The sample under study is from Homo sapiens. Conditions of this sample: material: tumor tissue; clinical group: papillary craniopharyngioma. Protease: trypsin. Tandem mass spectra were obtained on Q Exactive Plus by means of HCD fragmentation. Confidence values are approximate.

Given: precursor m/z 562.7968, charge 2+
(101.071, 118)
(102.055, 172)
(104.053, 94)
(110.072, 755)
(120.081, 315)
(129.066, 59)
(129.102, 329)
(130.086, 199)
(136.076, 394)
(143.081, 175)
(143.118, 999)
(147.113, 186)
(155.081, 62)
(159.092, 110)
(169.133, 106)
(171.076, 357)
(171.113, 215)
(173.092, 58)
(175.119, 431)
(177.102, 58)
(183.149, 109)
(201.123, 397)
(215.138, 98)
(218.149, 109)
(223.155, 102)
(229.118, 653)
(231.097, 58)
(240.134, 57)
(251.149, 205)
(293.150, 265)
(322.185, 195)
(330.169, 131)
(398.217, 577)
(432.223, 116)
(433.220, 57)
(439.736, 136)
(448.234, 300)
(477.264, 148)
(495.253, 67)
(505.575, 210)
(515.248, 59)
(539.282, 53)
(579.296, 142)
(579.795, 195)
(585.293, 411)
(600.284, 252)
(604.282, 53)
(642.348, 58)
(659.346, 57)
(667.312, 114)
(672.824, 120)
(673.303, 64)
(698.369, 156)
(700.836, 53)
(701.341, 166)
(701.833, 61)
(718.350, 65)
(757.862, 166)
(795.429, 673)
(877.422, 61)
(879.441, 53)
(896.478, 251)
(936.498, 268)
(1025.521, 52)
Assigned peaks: 102.055: immonium E | 104.053: immonium M | 110.072: immonium H | 143.081: int AA | 175.119: y1 | 201.123: a2 | 223.155: int LH-CO | 229.118: b2 | 231.097: int ET | 251.149: int LH | 293.150: y5(2+) | 330.169: b3 | 398.217: y7(2+) | 439.736: y8-H2O(2+) | 448.234: y4 | 585.293: y5 | 659.346: b6-H2O | 795.429: y7 | 879.441: b8 | 896.478: y8 | 1025.521: y9
Matches:
1. VETPLHMAAR	very high, 99%
PTMs: none
Chemical formula: C48H81N15O14S
Calculated mass: 1123.5808 Da
Precursor mass error: -1.6 ppm
Share of listed intensity explained: 47%
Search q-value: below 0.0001
Taxon: Homo sapiens
Residues the ladder does not order: P4-L5, M7-A8